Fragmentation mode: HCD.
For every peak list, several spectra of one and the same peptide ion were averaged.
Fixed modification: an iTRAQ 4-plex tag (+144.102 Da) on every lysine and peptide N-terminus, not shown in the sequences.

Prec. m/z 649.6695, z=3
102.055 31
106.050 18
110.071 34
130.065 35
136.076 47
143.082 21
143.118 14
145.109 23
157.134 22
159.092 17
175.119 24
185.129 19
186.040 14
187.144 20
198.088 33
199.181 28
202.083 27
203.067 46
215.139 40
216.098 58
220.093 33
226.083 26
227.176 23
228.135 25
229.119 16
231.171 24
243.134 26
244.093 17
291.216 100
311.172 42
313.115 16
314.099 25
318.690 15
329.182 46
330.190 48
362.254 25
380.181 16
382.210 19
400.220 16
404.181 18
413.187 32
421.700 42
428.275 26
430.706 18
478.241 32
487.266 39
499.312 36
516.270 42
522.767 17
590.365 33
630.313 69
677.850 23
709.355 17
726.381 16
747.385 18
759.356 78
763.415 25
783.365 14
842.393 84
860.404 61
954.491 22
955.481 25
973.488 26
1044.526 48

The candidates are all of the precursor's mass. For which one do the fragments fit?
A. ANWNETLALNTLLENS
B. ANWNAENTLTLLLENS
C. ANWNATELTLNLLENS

ANWNETLALNTLLENS, option A. b and y ions that find a matching peak: 9 for A, 5 for B and 6 for C.

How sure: 99%
Matched peaks:
106.050	y1
220.093	y2
330.190	b2
516.270	b3
630.313	b4
759.356	b5
860.404	b6
973.488	b7
1044.526	b8
202.083	y2-H2O
203.067	y2-NH3
842.393	b6-H2O
955.481	b7-H2O
311.172	internal-LNT-H2O
329.182	internal-LNT
400.220	internal-ALNT
102.055	imm(E)
159.092	imm(W)
145.109	cleaved tag